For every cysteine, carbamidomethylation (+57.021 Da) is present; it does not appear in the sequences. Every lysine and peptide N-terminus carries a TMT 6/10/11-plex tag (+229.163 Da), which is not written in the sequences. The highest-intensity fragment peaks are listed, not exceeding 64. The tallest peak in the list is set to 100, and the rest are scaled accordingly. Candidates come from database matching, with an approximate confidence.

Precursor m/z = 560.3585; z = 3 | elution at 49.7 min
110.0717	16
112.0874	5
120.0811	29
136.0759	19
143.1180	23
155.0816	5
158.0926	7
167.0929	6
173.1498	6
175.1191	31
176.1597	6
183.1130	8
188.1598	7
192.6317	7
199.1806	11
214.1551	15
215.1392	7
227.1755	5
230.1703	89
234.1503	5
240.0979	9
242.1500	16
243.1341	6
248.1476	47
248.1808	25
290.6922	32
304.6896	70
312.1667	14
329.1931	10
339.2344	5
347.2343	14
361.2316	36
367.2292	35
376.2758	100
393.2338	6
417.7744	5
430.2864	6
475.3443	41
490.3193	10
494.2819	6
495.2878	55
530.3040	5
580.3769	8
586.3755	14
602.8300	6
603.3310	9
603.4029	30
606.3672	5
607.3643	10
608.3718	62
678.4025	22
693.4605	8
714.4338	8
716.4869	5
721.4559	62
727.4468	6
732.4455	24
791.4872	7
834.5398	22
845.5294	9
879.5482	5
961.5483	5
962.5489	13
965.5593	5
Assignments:
m/z 376.2758: y1 +K
m/z 475.3443: y2 +V
m/z 603.4029: y3 +Q
m/z 732.4455: y4 +E
m/z 845.5294: y5 +I
m/z 367.2292: b1 +H
m/z 495.2878: b2 +Q
m/z 248.1476: b2^2+
m/z 608.3718: b3 +L
m/z 304.6896: b3^2+
m/z 721.4559: b4 +L
m/z 361.2316: b4^2+
m/z 834.5398: b5 +I
m/z 417.7744: b5^2+
m/z 586.3755: y3-17
m/z 714.4338: y4-18
m/z 339.2344: a1
m/z 580.3769: a3
m/z 693.4605: a4
m/z 199.1806: int(LL-28)
m/z 214.1551: int(QL-28)
m/z 215.1392: int(IE-28)
m/z 227.1755: int(LL)
m/z 242.1500: int(QL)
m/z 243.1341: int(IE)
m/z 110.0717: immonium H
m/z 230.1703: tag ion
Top candidate: HQLLIIEQVK, 0.99
Mass error: -0.6 ppm; Observed mass: 1678.054 Da

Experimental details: Species sampled: Synechococcus elongatus PCC 7942 = FACHB-805. Sample details: strain: PCC 7942. Protein digestion was performed with trypsin. Which instrument? Q Exactive HF.